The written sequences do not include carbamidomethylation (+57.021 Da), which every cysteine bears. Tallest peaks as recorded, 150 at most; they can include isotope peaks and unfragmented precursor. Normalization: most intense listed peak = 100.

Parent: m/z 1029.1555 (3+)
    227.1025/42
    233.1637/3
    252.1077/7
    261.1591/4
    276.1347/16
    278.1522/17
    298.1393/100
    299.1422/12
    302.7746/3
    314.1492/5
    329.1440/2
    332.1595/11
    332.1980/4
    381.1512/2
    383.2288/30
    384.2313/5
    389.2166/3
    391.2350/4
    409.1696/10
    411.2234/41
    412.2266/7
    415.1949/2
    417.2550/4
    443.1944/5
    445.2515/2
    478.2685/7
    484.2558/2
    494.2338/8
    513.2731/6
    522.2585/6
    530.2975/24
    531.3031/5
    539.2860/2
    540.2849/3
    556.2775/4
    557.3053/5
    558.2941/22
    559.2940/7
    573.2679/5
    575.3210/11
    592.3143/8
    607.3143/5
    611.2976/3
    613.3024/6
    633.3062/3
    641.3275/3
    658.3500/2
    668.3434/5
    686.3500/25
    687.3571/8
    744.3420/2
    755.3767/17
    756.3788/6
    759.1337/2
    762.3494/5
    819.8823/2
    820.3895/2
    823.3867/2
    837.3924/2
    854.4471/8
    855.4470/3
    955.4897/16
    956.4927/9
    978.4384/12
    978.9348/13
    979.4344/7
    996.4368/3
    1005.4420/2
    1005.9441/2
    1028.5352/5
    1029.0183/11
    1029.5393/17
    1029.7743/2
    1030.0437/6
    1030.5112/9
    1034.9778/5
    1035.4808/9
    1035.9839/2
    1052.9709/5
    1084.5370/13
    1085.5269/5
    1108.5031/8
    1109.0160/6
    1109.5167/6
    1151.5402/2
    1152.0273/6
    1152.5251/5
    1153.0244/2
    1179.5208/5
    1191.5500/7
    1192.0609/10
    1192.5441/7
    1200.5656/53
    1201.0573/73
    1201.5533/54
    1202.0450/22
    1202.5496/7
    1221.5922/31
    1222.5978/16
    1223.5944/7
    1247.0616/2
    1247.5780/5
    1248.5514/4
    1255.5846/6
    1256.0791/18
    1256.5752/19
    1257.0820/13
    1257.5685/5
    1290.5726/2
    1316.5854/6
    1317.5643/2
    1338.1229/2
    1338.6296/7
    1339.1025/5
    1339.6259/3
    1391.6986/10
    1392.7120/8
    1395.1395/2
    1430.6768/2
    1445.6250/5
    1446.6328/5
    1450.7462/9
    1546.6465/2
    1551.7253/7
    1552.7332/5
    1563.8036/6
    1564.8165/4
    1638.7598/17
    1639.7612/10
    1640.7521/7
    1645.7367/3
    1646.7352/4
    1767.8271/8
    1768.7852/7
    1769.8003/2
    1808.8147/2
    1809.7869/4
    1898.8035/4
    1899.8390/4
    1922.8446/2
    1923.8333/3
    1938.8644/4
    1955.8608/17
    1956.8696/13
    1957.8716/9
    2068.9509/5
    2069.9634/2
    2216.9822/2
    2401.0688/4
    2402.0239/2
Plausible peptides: {"PEALFQPSFLGMESCGIHETVYNSIMK": "confident"}
Elemental formula: C137H209N33O42S3; Error: +1.7 ppm; Intensity explained: 75%; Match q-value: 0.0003; Order not shown by the fragments: P1-E2, G11-E13, G16-I17, M26-K27
Assigned peaks: 227.1025 [b2]; 233.1637 [int LF-CO]; 261.1591 [int LF]; 276.1347 [int FQ]; 278.1522 [y2]; 298.1393 [b3]; 299.1422 [b3 isotope]; 314.1492 [int PSF-H2O]; 332.1595 [int PSF]; 332.1980 [int ALF]; 383.2288 [a4]; 384.2313 [a4 isotope]; 389.2166 [int LFQ]; 391.2350 [y3]; 411.2234 [b4]; 412.2266 [b4 isotope]; 478.2685 [y4]; 530.2975 [a5]; 531.3031 [a5 isotope]; 540.2849 [b5-H2O]; 558.2941 [b5]; 559.2940 [b5 isotope]; 592.3143 [y5]; 611.2976 [y10^2]; 633.3062 [int PSFLGM]; 668.3434 [b6-H2O]; 686.3500 [b6]; 687.3571 [b6 isotope]; 755.3767 [y6]; 756.3788 [y6 isotope]; 819.8823 [y14^2]; 820.3895 [y14^2 isotope]; 854.4471 [y7]; 855.4470 [y7 isotope]; 955.4897 [y8]; 956.4927 [y8 isotope]; 978.4384 [y17^2]; 978.9348 [y17^2 isotope]; 979.4344 [y17^2 2nd isotope]; 1034.9778 [y18^2]; 1035.4808 [y18^2 isotope]; 1035.9839 [y18^2 2nd isotope]; 1084.5370 [y9]; 1108.5031 [y19^2]; 1152.0273 [y20^2]; 1152.5251 [y20^2 isotope]; 1153.0244 [y20^2 2nd isotope]; 1191.5500 [y21-H2O^2]; 1192.0609 [y21-H2O^2 isotope]; 1200.5656 [y21^2]; 1201.0573 [y21^2 isotope]; 1201.5533 [y21^2 2nd isotope]; 1202.0450 [y21^2 3rd isotope]; 1221.5922 [y10]; 1222.5978 [y10 isotope]; 1223.5944 [y10 2nd isotope]; 1247.5780 [b22^2]; 1255.5846 [y22-H2O^2]; 1256.0791 [y22-NH3^2]; 1256.5752 [y22-NH3^2 isotope]; 1257.0820 [y22-NH3^2 2nd isotope]; 1338.1229 [y23^2]; 1339.1025 [b24-H2O^2]; 1391.6986 [y12]; 1392.7120 [y12 isotope]; 1430.6768 [b13-NH3]; 1551.7253 [y13]; 1552.7332 [y13 isotope]; 1638.7598 [y14]; 1639.7612 [y14 isotope]; 1640.7521 [y14 2nd isotope]; 1955.8608 [y17]; 1956.8696 [y17 isotope]; 1957.8716 [y17 2nd isotope]; 2068.9509 [y18]; 2069.9634 [y18 isotope]

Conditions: Sample from Drosophila melanogaster. The sample: material: flight muscle. Enzyme used for proteolysis: trypsin. MS instrument: Q Exactive HF | fragmentation: HCD.